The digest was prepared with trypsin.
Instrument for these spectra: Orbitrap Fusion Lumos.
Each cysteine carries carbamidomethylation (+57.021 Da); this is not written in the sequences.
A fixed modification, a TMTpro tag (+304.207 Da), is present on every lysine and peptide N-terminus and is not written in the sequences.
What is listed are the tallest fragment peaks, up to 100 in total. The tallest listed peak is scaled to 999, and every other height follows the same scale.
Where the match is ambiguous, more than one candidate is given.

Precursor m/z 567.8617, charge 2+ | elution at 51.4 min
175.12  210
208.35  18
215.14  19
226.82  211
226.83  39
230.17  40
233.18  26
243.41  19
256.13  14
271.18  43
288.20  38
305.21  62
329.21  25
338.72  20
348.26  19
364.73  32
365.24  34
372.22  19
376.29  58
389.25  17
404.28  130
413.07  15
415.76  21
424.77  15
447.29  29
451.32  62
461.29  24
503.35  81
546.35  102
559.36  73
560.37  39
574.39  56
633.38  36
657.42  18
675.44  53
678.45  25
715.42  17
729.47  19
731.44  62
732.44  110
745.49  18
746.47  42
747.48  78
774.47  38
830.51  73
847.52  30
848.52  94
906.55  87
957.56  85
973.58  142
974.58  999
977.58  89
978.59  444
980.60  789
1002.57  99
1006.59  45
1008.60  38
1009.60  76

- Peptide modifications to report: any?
  No, none.

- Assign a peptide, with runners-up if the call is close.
  VVATATLR (near certain)

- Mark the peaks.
  175.12: y1; 271.18: y2-NH3; 288.20: y2; 305.21: cleaved tag; 372.22: y3-NH3; 376.29: a1; 389.25: y3; 404.28: b1; 503.35: b2; 574.39: b3; 657.42: b4-H2O; 675.44: b4; 731.44: y7; 746.47: b5; 847.52: b6

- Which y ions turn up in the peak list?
  y1, y2, y3 and y7.

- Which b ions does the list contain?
  b1, b2, b3, b4, b5 and b6.

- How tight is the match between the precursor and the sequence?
  The theoretical m/z is 567.8619, which gives an error of -0.4 ppm.